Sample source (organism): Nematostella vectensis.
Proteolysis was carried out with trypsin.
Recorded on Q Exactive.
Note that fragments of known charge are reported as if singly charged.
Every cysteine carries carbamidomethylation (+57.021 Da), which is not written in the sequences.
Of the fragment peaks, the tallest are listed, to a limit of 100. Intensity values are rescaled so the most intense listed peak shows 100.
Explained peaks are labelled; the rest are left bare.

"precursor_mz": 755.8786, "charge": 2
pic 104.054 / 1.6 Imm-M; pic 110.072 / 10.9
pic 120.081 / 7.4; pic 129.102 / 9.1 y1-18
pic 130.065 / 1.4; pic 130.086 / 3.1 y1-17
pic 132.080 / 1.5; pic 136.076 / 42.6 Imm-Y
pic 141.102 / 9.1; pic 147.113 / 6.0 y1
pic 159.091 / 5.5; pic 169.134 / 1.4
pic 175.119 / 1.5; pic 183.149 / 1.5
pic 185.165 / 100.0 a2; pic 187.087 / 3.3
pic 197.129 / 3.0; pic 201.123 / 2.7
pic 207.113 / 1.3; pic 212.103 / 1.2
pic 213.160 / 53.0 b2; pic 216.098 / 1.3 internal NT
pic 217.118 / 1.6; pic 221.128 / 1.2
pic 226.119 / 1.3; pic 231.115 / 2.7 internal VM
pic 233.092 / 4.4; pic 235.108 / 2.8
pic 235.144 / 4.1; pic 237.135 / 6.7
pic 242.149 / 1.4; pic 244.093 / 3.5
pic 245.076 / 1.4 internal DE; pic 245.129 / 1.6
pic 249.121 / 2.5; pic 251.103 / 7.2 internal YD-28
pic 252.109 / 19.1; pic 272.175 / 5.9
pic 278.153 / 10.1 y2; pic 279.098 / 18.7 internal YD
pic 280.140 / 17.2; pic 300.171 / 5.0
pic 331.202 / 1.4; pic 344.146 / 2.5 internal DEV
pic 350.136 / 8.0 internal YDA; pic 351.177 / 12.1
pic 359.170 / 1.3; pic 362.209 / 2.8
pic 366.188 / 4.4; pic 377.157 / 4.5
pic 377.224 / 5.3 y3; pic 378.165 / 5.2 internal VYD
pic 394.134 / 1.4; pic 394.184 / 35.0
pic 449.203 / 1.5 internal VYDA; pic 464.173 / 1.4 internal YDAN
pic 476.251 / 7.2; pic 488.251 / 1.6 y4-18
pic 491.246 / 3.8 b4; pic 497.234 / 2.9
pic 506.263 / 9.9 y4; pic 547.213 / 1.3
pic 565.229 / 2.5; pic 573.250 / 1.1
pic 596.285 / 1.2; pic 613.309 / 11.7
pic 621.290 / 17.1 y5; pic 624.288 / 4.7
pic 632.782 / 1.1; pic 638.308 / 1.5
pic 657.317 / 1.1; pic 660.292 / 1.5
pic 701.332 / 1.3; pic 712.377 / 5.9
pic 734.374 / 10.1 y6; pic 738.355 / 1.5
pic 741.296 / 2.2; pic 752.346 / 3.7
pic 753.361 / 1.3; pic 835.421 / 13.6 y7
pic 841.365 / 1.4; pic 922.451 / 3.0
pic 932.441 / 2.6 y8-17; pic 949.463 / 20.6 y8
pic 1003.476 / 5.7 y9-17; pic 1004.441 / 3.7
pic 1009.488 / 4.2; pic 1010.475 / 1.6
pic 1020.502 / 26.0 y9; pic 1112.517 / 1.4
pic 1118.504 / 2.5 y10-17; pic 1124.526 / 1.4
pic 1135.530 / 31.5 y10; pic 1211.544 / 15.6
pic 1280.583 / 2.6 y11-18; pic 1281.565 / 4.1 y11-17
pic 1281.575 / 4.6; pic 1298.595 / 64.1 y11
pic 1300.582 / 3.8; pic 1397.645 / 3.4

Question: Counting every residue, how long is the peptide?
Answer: Its length is 13 residues.

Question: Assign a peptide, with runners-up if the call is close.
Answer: {"IVYDANTIDEVMK": "99%"}